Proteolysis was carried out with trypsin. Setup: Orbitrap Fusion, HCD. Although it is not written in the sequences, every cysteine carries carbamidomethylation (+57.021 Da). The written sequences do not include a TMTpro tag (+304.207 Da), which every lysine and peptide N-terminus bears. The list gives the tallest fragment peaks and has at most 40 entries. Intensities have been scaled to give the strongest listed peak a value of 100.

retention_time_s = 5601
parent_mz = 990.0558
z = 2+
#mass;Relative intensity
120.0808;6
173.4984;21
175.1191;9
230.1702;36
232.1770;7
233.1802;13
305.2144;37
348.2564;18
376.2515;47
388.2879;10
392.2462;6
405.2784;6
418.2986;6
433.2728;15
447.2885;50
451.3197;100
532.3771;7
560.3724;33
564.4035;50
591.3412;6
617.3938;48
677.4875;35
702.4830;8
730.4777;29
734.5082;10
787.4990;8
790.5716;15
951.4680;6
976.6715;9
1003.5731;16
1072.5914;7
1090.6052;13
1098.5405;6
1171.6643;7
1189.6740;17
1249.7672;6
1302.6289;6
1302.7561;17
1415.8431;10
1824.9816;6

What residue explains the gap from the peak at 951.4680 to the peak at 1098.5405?
The difference is 147.0725, which corresponds to phenylalanine (F), residue mass 147.0684.

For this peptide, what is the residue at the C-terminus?
K, that is, lysine.

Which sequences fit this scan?
QGTSGESFFGLLK
Confidence: near certain, 99%

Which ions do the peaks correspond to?
* 451.3197 = y1
* 564.4035 = y2
* 677.4875 = y3
* 734.5082 = y4
* 433.2728 = b1
* 591.3412 = b3
* 951.4680 = b7
* 1098.5405 = b8
* 1302.6289 = b10
* 405.2784 = a1
* 120.0808 = F immonium
* 305.2144 = cleaved tag